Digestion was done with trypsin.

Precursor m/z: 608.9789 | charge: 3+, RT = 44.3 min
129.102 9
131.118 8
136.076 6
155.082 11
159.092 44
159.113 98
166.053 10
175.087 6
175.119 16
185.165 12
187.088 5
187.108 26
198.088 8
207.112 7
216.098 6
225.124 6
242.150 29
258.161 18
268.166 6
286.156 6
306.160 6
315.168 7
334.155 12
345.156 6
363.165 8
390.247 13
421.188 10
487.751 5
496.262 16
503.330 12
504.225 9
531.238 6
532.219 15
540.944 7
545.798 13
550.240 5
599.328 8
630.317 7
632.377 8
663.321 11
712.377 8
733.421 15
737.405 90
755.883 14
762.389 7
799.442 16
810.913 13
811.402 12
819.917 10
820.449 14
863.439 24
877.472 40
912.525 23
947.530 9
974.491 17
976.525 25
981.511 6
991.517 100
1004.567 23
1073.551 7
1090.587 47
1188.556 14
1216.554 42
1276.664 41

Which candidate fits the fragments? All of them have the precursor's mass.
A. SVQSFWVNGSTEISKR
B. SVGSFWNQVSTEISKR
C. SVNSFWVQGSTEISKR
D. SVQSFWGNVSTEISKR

A, which is SVQSFWVNGSTEISKR. Number of matched b and y ions: 17 for A, 8 for B, 9 for C and 14 for D.

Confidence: 99%
Annotation: 991.517 y9, 159.113 a2, 1090.587 y10, 159.092 immonium W, 1276.664 y11, 877.472 y8, 187.108 b2, 258.161 internal WV-CO, 974.491 y9-NH3, 175.119 y1, 496.262 y9++, 733.421 y6, 820.449 y7, 755.883 y13++, 545.798 y10++, 390.247 y3, 810.913 y14-H2O++, 334.155 internal FW, 503.330 y4, 811.402 y14-NH3++, 819.917 y14++, 421.188 internal SFW, 198.088 internal QS-H2O, 712.377 y12++, 363.165 internal QSF, 632.377 y5, 315.168 b3, 1073.551 y10-NH3, 630.317 y11-NH3++, 345.156 internal QSF-H2O, 306.160 internal FW-CO, 216.098 internal QS, 286.156 internal WV, 487.751 y9-NH3++